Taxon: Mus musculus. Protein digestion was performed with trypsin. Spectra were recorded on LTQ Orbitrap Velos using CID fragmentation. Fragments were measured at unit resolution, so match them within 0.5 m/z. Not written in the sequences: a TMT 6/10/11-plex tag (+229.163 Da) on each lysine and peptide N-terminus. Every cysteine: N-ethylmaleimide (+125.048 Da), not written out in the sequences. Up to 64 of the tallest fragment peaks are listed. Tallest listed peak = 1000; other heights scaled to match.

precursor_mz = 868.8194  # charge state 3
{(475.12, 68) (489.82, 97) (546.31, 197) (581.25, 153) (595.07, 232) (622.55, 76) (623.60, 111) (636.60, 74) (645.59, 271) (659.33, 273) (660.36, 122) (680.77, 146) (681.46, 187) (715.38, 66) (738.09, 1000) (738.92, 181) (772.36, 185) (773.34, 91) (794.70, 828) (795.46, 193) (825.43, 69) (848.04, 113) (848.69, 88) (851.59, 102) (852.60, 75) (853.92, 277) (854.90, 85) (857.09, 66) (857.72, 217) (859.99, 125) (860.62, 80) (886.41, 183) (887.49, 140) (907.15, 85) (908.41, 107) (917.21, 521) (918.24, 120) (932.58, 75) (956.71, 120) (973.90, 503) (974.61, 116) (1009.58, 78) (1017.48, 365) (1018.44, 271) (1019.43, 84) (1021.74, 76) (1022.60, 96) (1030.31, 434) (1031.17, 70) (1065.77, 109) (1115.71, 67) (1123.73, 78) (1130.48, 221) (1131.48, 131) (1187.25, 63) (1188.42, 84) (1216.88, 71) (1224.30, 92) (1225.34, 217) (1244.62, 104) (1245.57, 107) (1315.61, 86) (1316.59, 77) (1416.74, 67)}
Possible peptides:
#1 EKFS(fo)PLTANLMNLLAENGR | 80%
#2 anything else | 20%
Identified fragments:
475.12: y(4)
546.31: y(5)
659.33: y(6)
772.36: y(7)
886.41: y(8)
1017.48: y(9)
1130.48: y(10)
1244.62: y(11)
1315.61: y(12)
1416.74: y(13)
1123.73: y(18)++
489.82: b(4)++
595.07: b(6)++
645.59: b(7)++
680.77: b(8)++
738.09: b(9)++
794.70: b(10)++
859.99: b(11)++
917.21: b(12)++
973.90: b(13)++
1030.31: b(14)++
1065.77: b(15)++
1187.25: b(17)++
660.36: y(6) 13C
773.34: y(7) 13C
1018.44: y(9) 13C
1131.48: y(10) 13C
1316.59: y(12) 13C